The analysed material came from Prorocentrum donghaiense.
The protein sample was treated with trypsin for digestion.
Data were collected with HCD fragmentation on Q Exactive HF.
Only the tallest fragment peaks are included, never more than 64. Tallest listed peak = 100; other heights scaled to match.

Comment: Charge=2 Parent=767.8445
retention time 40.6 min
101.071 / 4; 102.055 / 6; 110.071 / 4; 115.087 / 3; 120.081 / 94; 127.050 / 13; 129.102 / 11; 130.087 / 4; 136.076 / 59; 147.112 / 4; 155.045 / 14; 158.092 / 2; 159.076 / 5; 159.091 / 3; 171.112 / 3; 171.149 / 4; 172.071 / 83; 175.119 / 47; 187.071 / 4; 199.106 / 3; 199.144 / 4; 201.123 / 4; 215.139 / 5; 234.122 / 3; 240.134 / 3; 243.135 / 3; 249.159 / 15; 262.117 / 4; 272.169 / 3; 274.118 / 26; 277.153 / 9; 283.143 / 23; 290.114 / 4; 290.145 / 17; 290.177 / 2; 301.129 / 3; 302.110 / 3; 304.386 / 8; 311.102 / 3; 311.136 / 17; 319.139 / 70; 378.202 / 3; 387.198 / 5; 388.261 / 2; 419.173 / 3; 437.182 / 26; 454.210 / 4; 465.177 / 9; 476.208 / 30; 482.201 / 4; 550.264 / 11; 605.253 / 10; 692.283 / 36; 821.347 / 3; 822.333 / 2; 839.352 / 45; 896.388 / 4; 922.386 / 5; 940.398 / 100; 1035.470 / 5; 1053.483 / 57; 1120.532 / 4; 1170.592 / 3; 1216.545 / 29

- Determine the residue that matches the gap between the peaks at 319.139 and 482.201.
  The peaks are 163.062 apart, matching tyrosine (Y) with residue mass 163.063.

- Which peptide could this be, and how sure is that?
  - GNFYLTFSEGEDR [99%]

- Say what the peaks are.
  175.12 [y1] | 290.15 [y2] | 476.21 [y4] | 605.25 [y5] | 692.28 [y6] | 839.35 [y7] | 940.40 [y8] | 1053.48 [y9] | 1216.55 [y10] | 172.07 [b2] | 319.14 [b3] | 482.20 [b4] | 158.09 [y1-NH3] | 821.35 [y7-H2O] | 922.39 [y8-H2O] | 1035.47 [y9-H2O] | 155.05 [b2-NH3] | 301.13 [b3-H2O] | 302.11 [b3-NH3] | 465.18 [b4-NH3] | 454.21 [a4] | 159.08 [EG-CO internal] | 187.07 [EG internal] | 215.14 [LT internal] | 234.12 [NF-CO internal] | 249.16 [YL-CO internal] | 262.12 [NF internal] | 277.15 [YL internal] | 283.14 [FY-CO internal] | 311.14 [FY internal] | 378.20 [YLT internal] | 102.06 [imm. E] | 120.08 [imm. F] | 136.08 [imm. Y]

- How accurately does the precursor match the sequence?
  The calculated m/z is 767.8441, so the error is +0.6 ppm.

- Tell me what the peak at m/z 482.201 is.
  The peak at m/z 482.201 comes from b4, that is, the first 4 residues (GNFY), charge 1+.